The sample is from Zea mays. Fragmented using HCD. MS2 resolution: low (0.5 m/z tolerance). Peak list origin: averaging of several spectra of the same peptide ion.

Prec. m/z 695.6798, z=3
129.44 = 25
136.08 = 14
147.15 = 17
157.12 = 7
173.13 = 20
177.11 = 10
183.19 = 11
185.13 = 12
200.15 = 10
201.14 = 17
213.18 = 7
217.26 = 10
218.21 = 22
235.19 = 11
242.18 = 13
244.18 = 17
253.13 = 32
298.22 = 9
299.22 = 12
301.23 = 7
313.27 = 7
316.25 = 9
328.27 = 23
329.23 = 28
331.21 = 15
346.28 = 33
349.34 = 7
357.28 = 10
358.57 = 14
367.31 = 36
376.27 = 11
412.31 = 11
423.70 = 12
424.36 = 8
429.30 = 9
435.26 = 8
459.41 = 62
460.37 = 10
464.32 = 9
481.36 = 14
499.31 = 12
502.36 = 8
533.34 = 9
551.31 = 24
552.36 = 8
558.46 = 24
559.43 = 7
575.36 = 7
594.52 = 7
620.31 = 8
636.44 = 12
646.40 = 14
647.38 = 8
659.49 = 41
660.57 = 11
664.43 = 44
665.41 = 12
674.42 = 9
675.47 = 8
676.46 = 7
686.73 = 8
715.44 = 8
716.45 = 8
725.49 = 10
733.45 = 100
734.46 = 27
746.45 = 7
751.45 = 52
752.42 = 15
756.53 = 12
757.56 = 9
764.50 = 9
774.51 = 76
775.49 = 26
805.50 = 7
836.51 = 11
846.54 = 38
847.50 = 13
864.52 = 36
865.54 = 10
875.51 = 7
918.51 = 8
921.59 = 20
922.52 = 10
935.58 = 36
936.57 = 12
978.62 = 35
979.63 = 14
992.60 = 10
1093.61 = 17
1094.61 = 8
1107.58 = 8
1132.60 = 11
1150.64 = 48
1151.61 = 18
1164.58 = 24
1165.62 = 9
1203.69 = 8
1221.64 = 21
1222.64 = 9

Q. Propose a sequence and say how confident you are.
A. DHPSNLSLAGDGFDTVIQAK
Reliability: 99%

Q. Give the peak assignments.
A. y1+ 147.15, y2+ 218.21, y3+ 346.28, y4+ 459.41, y5+ 558.46, y6+ 659.49, y7+ 774.51, y8+ 921.59, y9+ 978.62, y10+ 1093.61, y11+ 1150.64, y12+ 1221.64, b2+ 253.13, b5+ 551.31, b6+ 664.43, b7+ 751.45, b7++ 376.27, b8+ 864.52, b9+ 935.58, b10+ 992.60, b11+ 1107.58, b12+ 1164.58, b15++ 764.50, y3-H2O+ 328.27, y3-NH3+ 329.23, y7-H2O+ 756.53, y12-H2O+ 1203.69, b2-H2O+ 235.19, b6-H2O+ 646.40, b7-H2O+ 733.45, b8-H2O+ 846.54, b9-NH3+ 918.51, a6+ 636.44, a8+ 836.51, y4+ isotope 460.37, b5+ isotope 552.36, y5+ isotope 559.43, y6+ isotope 660.57, b6+ isotope 665.41, b7-H2O+ isotope 734.46, b7+ isotope 752.42, y7+ isotope 775.49, b8+ isotope 865.54, y8+ isotope 922.52, b9+ isotope 936.57, y9+ isotope 979.63, y10+ isotope 1094.61, y11+ isotope 1151.61, b12+ isotope 1165.62, y12+ isotope 1222.64